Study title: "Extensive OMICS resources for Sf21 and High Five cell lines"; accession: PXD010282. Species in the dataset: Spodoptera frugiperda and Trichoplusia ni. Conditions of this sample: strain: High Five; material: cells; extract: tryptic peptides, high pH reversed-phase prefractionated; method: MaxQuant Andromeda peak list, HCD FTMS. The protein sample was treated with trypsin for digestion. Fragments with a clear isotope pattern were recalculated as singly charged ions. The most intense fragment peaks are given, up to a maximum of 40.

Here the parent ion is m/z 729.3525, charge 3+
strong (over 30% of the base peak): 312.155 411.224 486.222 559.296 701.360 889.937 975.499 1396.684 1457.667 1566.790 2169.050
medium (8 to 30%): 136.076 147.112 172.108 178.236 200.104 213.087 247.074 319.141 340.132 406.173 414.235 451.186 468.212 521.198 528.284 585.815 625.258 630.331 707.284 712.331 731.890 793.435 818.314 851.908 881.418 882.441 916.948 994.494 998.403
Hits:
1. QAANVRPTPGPVYQWDSHY 0.90
Modifications: none
Calculated mass: 2185.0341 Da
Explained intensity: 21%
Cleavages seen: 7 of 18
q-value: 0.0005
Protein match: NADH dehydrogenase [ubiquinone] 1 alpha subcomplex subunit 7 (LOC113502797, A0A7E5WHX8)
Residues: 91-109
Neutral mass: 2185.036 Da
Order not fixed by the main ion series: Q1-A2, A3-V5, R6-V12, Y13-Q14, H18-Y19
Fragment matches: 319.141 = y(2), 406.173 = y(3), 521.198 = y(4), 707.284 = y(5), 998.403 = y(7), 851.908 = y(14)++, 200.104 = b(2), 818.314 = y(6)-NH3, 975.499 = b(10)-NH3, 172.108 = a(2), 136.076 = Imm-Y